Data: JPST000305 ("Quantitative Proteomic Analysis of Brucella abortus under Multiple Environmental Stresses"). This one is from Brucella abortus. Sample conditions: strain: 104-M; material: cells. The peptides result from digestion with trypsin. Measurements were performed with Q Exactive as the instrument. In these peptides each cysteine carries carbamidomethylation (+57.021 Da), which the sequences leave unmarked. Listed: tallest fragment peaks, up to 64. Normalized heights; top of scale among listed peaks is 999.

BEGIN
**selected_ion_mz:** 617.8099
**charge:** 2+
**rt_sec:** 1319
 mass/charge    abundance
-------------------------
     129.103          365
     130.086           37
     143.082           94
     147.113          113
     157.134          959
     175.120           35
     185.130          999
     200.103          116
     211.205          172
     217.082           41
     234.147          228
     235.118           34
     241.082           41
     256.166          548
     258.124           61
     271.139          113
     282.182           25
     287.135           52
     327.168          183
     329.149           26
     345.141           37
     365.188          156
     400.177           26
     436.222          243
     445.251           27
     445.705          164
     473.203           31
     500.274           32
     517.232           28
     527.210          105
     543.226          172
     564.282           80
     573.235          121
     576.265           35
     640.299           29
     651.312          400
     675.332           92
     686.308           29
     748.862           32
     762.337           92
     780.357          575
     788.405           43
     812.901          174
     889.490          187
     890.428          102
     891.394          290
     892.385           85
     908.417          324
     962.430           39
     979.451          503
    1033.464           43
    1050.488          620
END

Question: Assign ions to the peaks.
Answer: 129.103: y1-H2O | 130.086: y1-NH3 | 143.082: internal AA | 147.113: y1 | 157.134: a2 | 185.130: b2 | 200.103: internal AQ | 217.082: internal ES | 234.147: y2 | 256.166: b3 | 271.139: internal AAQ | 287.135: internal SQA | 329.149: internal AQE | 345.141: internal QES | 365.188: y3 | 436.222: y4 | 445.705: y8-H2O 2+ | 473.203: internal QESQ | 517.232: y10-NH3 2+ | 564.282: y5 | 651.312: y6 | 780.357: y7 | 891.394: y8-NH3 | 908.417: y8 | 962.430: y9-NH3 | 979.451: y9 | 1033.464: y10-NH3 | 1050.488: y10

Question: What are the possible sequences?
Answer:
- ALAAQESQAMSK, 0.99

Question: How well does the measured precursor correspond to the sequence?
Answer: We calculate m/z 617.8084, so the error is +2.4 ppm.

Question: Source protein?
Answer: CBS domain protein (BruAb1_1258, Q57CN8), residues 59 to 70.

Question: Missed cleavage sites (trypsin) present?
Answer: No missed cleavages.